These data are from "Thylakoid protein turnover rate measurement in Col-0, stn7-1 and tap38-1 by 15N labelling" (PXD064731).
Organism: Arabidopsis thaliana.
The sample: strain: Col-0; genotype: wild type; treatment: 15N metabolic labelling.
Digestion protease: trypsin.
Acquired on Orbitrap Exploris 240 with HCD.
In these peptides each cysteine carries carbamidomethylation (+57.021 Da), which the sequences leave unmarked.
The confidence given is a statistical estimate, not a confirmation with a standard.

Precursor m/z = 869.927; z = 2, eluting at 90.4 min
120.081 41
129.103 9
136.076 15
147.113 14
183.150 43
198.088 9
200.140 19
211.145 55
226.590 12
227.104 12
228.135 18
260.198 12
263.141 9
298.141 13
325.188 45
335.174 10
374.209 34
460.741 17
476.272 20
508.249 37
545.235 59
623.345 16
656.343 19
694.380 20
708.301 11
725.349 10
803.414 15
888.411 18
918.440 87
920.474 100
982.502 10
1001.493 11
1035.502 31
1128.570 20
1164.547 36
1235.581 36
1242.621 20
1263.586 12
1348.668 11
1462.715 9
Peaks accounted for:
m/z 147.113: y1
m/z 725.349: y7
m/z 888.411: y8
m/z 1001.493: y9
m/z 1263.586: y11
m/z 129.103: y1-18
m/z 198.088: b3-18
m/z 120.081: imm F
m/z 136.076: imm Y
Ranked matches: {"GTGFLDFLYSASDAFK": 0.90}
PTMs: none
Elemental formula: C82H115N17O25
Calculated mass: 1737.8250 Da
Bond coverage: 5 of 15
Stretches of unproven order: G1-L5, D6-F7, S10-F15